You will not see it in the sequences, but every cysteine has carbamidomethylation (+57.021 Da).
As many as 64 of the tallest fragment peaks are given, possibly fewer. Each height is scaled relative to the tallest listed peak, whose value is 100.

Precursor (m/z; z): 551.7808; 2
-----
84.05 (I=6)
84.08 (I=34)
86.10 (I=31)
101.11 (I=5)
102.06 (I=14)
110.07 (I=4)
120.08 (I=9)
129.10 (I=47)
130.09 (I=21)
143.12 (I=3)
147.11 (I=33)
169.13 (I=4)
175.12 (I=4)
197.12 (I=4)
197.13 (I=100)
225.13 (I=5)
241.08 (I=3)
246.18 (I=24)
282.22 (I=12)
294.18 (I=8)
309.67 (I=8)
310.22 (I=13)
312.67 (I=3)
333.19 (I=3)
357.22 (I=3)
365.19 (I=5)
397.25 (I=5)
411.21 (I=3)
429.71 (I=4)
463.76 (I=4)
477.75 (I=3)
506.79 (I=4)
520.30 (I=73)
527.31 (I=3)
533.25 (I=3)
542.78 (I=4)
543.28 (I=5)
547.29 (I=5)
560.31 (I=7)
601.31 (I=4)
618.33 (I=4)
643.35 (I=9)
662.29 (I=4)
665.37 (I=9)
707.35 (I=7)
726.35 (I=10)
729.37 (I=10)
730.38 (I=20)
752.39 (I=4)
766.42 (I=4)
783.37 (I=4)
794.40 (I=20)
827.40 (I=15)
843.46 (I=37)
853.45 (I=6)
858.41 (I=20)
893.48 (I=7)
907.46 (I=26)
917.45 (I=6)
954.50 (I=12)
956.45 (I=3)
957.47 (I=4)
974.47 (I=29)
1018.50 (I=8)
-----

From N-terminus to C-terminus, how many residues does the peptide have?
A total of 9 residues.

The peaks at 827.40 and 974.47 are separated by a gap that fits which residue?
The step is 147.07; phenylalanine (F) has residue mass 147.07 and matches it.

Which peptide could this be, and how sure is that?
KFTGFM[+15.9949]LDK
Confidence: 0.90

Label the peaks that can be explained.
84.08 K-17 immonium, 86.10 L/I immonium, 101.11 a1, 120.08 F immonium, 129.10 y1-18, 130.09 y1-17, 147.11 y1, 357.22 y3-18, 542.78 precursor-18^2, 543.28 precursor-18^2 iso1, 726.35 y6, 827.40 y7, 956.45 b8, 957.47 b8 iso1, 974.47 y8

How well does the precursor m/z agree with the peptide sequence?
theoretical_mz=551.7837; error=-5.3 ppm.